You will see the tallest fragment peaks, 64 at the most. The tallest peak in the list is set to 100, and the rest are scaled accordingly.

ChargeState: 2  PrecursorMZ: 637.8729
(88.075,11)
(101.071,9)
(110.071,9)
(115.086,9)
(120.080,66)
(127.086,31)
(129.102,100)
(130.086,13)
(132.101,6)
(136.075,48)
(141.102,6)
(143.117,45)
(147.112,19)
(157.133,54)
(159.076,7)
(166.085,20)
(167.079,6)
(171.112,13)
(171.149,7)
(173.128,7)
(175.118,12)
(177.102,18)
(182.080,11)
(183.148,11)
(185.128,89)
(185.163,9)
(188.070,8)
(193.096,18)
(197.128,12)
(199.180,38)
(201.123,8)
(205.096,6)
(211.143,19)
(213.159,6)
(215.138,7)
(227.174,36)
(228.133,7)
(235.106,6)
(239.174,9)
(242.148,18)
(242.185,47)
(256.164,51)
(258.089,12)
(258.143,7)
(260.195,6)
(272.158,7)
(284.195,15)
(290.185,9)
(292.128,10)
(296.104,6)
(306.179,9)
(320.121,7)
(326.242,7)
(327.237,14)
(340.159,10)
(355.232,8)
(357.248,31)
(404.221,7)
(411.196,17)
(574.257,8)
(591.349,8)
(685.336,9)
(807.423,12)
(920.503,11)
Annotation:
  147.112 y1
  260.195 y2
  357.248 y3
  591.349 y5
  807.423 y7
  920.503 y8
  185.128 b2
  256.164 b3
  355.232 b4
  129.102 y1-H2O
  130.086 y1-NH3
  242.185 y2-H2O
  157.133 a2
  327.237 a4
  242.148 int. AAV
  284.195 int. AVL
  120.080 immonium F
Leading candidate: IAAVLTDSFPLK
ID confidence: 99%
PTMs: none
Elemental formula: C60H99N13O17
Calculated mass: 1273.7282 Da
Precursor mass error: +2.4 ppm
Intensity explained: 49%
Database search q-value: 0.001
Neutral mass: 1273.731 Da

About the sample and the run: The digesting enzyme was trypsin. Fragmentation: HCD.